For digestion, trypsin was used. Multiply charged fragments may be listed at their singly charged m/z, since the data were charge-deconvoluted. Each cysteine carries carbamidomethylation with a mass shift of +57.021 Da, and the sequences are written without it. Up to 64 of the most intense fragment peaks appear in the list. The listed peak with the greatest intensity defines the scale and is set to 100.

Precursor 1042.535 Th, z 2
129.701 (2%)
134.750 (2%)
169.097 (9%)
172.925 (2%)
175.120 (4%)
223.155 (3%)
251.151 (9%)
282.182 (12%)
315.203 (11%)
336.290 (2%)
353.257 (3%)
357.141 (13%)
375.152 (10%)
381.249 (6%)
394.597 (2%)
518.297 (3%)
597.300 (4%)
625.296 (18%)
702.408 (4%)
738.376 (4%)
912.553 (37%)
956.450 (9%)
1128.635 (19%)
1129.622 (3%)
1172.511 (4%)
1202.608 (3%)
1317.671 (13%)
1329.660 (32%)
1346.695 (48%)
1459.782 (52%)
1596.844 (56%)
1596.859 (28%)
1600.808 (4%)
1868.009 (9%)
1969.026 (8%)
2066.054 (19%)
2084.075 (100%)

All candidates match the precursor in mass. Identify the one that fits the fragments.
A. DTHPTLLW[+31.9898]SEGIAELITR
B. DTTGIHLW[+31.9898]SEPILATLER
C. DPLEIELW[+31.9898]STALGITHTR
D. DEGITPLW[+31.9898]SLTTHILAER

B. Count the b and y ions that match: 4 for A, 15 for B, 2 for C and 2 for D.

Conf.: 90%
Assignments: y1 = 175.120; int(IH-CO) = 223.155; int(IH) = 251.151; b4-H2O = 357.141; b4 = 375.152; y4 = 518.297; a6 = 597.300; b6 = 625.296; y6 = 702.408; b7 = 738.376; y8 = 912.553; b8 = 956.450; y10 = 1128.635; b10 = 1172.511; y11-NH3 = 1329.660; y11 = 1346.695; y12 = 1459.782; y13 = 1596.844; y16 = 1868.009; y17 = 1969.026; prec = 2084.075